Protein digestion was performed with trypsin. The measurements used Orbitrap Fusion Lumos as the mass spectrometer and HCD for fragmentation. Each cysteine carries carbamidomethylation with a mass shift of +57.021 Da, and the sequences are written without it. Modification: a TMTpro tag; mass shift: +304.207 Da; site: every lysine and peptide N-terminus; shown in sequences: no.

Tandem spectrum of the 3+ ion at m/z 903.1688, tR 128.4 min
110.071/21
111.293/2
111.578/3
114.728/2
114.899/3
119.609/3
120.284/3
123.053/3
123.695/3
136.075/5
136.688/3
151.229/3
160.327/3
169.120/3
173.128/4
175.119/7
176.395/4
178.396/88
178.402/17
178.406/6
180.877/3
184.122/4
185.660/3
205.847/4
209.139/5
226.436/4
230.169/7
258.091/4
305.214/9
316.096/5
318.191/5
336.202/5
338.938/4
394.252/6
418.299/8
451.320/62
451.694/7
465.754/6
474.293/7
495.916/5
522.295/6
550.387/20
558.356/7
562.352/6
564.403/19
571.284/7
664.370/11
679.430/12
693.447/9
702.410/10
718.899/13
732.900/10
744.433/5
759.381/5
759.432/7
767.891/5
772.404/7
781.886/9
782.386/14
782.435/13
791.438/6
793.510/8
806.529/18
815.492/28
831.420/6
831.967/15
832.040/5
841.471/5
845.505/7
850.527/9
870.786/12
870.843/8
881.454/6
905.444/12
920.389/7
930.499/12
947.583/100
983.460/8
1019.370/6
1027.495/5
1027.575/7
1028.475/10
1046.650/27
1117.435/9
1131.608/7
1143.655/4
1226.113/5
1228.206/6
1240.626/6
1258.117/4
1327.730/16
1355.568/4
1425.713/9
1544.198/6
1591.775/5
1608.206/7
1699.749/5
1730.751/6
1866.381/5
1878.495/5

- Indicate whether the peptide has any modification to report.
  Modified: yes (phosphorylation on S3).

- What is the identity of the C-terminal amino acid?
  Lysine (K)

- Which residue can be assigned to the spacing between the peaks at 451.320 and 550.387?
  Observed 99.067, residue mass 99.068, matched to valine (V).

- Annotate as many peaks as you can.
  y1 +K: 451.320
y2 +V: 550.387
y5 +SGV: 793.510
y6 +G: 850.527
y7 +P: 947.583
y7 2+: 474.293
y8 +V: 1046.650
b1 +I: 418.299
b6: 1028.475
b8 +LV: 1240.626
b10 +NA: 1425.713
b11 2+ +H: 781.886
b12 2+ +V: 831.420
b3-H3PO4: 558.356
b4-H3PO4: 744.433
b6-H3PO4: 930.499
b10-H3PO4: 1327.730
b11-H3PO4 2+: 732.900
b12-H3PO4 2+: 782.435
b13-H3PO4 2+: 831.967
int(HVV): 336.202
imm H: 110.071
intact tag: 305.214
b11 2+ M+1: 782.386

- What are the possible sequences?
  - IAS(+79.97)WADLVNAHVVPGSGVVK (0.99)